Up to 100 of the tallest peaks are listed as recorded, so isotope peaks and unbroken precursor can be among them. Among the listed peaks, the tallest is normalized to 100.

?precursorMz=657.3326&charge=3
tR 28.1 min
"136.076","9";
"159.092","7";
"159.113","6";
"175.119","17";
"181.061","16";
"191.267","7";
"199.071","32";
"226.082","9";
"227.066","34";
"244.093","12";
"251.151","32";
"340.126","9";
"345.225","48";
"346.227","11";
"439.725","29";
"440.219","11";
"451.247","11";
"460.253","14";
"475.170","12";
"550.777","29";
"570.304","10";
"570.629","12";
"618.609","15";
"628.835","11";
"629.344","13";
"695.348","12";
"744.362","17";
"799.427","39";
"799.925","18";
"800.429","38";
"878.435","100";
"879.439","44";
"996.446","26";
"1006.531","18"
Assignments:
ion	m/z
y(1)	175.12
y(3)	345.23
y(4)	460.25
y(8)	878.44
y(8)++	439.73
y(9)	1006.53
y(11)++	628.84
y(15)++	799.43
b(2)-H2O	227.07
int. DQ	244.09
int. IH	251.15
y(3) isotope	346.23
y(15)++ isotope	799.93
y(8) isotope	879.44
Match: EDQGGNIHLKPSFSDGLR - fairly high
Calculated mass: 1968.9654 Da; Intensity explained: 59%; Bond coverage: 7 of 17; Protein: Integrin beta-4 (Itgb4, A2A863); Residues: 430-447

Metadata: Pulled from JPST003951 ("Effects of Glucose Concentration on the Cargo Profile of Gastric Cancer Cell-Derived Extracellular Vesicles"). Organism of origin: Mus musculus. Sample conditions: strain: GAN-KP gastric cancer cells; material: extracellular vesicles from conditioned medium. Proteolysis was carried out with trypsin. Source instrument: Q Exactive.